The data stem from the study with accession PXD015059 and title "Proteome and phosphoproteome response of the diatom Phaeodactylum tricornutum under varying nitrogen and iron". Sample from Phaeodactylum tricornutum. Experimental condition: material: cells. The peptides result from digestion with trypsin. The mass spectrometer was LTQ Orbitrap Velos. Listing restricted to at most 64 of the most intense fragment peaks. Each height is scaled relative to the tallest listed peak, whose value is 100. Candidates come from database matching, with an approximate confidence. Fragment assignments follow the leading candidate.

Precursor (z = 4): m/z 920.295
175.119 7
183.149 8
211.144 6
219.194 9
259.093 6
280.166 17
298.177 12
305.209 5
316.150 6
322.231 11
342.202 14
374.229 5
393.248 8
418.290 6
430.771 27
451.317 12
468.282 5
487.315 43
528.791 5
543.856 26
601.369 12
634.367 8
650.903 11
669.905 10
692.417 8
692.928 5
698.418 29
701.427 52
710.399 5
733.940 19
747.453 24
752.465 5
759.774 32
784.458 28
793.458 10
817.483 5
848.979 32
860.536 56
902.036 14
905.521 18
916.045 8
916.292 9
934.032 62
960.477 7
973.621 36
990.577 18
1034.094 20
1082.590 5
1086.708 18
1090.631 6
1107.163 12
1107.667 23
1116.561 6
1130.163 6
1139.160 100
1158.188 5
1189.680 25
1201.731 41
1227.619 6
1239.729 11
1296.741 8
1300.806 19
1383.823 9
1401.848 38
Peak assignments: y1 +R 175.12, y9^2+ 669.91, y10^2+ +G 698.42, y11^2+ +A 733.94, y12^2+ +T 784.46, y13^2+ +E 848.98, y14^2+ +L 905.52, y15^2+ +G 934.03, y16^2+ +L 990.58, y17^2+ +S 1034.09, y18^2+ +L 1090.63, y19^2+ +P 1139.16, y19^3+ 759.77, y20^2+ +T 1189.68, y20^3+ 793.46, b3 +(itraq8)-LSE 634.37, b4 +L 747.45, b5 +L 860.54, b6 +L 973.62, b7 +L 1086.71, b8 +D 1201.73, b9 +V 1300.81, b10 +T 1401.85, y15-CH4SO^2+ 902.04, y19-CH4SO^2+ 1107.16, y19-H2O^2+ 1130.16, b2-H2O 487.32, int PL-CO 183.15, int PL 211.14, int VTP-H2O 280.17, int VTP 298.18, int DVT 316.15, int LLD 342.20, int PLSLG 468.28, tag ion 305.21, y19-CH4SO^2+ isotope 1107.67
First choice: (itraq8)-LSELLLLDVTPLSLGLETAGGVM(ox)TTLIK(itraq8)R (99%)
Modified residues: an iTRAQ 8-plex tag on the N-terminus, oxidation on M23 and an iTRAQ 8-plex tag on K28 | Molecular formula: C151[13C]14H289N39[15N]2O49S | Calculated monoisotopic mass: 3677.1514 Da | Intensity explained: 74% | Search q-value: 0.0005 | Source protein: Protein heat shock protein Hsp70 (HSP70A, B7FQ84) | Protein's organism: Phaeodactylum tricornutum | Precursor neutral mass: 3677.151 Da | Residues whose order the peaks leave open: L1-E3, G21-K28